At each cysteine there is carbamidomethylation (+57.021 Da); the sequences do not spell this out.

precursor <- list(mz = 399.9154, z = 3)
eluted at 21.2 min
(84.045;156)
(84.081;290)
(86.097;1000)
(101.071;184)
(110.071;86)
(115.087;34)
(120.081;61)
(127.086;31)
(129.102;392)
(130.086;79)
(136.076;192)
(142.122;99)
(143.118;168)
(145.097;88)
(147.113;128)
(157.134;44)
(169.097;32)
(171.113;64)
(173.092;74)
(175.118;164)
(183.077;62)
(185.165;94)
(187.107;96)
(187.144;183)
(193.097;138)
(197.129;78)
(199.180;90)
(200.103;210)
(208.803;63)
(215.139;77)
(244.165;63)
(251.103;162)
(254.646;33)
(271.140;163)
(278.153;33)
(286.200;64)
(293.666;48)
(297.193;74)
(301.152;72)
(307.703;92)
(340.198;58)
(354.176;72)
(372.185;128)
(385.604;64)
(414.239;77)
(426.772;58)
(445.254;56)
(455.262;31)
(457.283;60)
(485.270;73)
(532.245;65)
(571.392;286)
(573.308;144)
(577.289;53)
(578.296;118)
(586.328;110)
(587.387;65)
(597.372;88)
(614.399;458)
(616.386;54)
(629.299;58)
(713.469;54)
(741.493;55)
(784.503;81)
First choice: ITAQAVPAK[+43.0058]KK (possible, 60%); else ITAQAVPAKK[+43.0058]K (unlikely, 30%)
Positional isomers that this scan does not fully resolve.
Measured neutral mass: 1196.724 Da
Peak annotations (first sequence):
84.045,imm Q-NH3
84.081,imm K-NH3
86.097,imm L/I
101.071,imm Q
129.102,y1-H2O
130.086,y1-NH3
147.113,y1
187.144,a2
197.129,b2-H2O
215.139,b2
271.140,int AQA
301.152,int TAQ
307.703,y5^2
340.198,int PAK[+43.0058]
372.185,int TAQA
414.239,b4
485.270,b5
597.372,y5-NH3
614.399,y5
713.469,y6
784.503,y7

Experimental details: The sample originates from Burkholderia sp. H5.7(2011). Sample details: strain: SRS-46; genome: SAMN08567954; material: cells; treatment: uranyl nitrate; dose: 1000 µM uranium; time: 1 day; medium: 4 M medium with 0.04% yeast extract. Proteins were digested with trypsin. Acquisition instrument: Q Exactive.